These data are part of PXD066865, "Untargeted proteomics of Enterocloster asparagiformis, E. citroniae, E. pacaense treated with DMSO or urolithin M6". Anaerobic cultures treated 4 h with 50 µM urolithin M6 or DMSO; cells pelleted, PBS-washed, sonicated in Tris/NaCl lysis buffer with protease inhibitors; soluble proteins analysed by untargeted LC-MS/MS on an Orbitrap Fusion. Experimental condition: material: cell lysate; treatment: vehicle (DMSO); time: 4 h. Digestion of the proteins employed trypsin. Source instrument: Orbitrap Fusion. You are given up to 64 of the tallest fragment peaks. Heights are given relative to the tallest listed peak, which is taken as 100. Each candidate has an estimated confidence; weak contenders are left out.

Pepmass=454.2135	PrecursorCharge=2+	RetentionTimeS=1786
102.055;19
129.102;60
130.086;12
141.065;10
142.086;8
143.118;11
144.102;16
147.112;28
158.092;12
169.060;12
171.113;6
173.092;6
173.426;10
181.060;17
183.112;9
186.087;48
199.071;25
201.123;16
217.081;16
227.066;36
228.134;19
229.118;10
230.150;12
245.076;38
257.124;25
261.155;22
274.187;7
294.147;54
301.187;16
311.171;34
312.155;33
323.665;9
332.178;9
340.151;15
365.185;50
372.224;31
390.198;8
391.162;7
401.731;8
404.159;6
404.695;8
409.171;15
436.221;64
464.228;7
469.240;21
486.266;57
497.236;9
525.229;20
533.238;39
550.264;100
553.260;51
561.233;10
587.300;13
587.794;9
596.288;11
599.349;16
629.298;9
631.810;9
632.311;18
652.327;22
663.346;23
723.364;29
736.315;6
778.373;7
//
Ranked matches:
* EDINAAM(ox)K [very strong, 99%]
Molecular formula: C36H62N10O15S
Monoisotopic mass: 906.4117 Da
Explained intensity: 56%
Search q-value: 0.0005
Neutral mass: 906.412 Da
Order not shown by the fragments: none
Fragment assignments:
- 102.055: a(1)
- 129.102: y(1)-H2O
- 130.086: y(1)-NH3
- 147.112: y(1)
- 217.081: a(2)
- 227.066: b(2)-H2O
- 230.150: y(2)-CH4SO
- 245.076: b(2)
- 257.124: int NAA
- 294.147: y(2)
- 301.187: y(3)-CH4SO
- 323.665: y(6)-NH3(2+)
- 332.178: y(6)(2+)
- 340.151: b(3)-H2O
- 365.185: y(3)
- 372.224: y(4)-CH4SO
- 404.159: int NAAM(ox)
- 436.221: y(4)
- 486.266: y(5)-CH4SO
- 525.229: b(5)-H2O
- 533.238: y(5)-NH3
- 550.264: y(5)
- 599.349: y(6)-CH4SO
- 663.346: y(6)
- 778.373: y(7)